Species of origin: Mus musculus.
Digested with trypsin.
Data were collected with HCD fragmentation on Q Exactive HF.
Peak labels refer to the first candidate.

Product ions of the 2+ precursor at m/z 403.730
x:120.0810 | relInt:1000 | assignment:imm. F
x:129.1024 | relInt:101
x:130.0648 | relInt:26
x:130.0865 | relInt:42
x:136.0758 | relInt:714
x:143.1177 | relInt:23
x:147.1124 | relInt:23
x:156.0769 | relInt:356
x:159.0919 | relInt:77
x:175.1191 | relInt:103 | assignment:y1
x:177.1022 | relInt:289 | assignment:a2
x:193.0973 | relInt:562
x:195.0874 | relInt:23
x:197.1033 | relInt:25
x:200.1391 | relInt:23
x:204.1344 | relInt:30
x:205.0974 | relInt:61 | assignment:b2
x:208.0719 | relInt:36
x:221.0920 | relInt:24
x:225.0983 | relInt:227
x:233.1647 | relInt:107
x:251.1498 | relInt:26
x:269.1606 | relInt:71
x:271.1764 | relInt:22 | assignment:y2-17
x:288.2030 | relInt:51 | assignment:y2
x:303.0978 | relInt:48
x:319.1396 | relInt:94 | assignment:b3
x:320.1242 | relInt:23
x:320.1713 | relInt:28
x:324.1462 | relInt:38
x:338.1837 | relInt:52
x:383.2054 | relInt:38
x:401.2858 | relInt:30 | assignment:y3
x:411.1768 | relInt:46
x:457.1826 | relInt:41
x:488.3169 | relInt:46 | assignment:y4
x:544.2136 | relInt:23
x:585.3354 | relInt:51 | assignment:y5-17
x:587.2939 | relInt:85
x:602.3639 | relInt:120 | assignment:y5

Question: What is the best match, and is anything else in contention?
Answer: GFNSLLR
Confidence in the match: 98%
Alternatives: nothing close

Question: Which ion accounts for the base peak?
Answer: It is imm. F at m/z 120.0810: the immonium ion of phenylalanine.

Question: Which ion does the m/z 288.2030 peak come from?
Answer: The m/z 288.2030 peak is y2, meaning the last 2 residues (LR), charge 1+.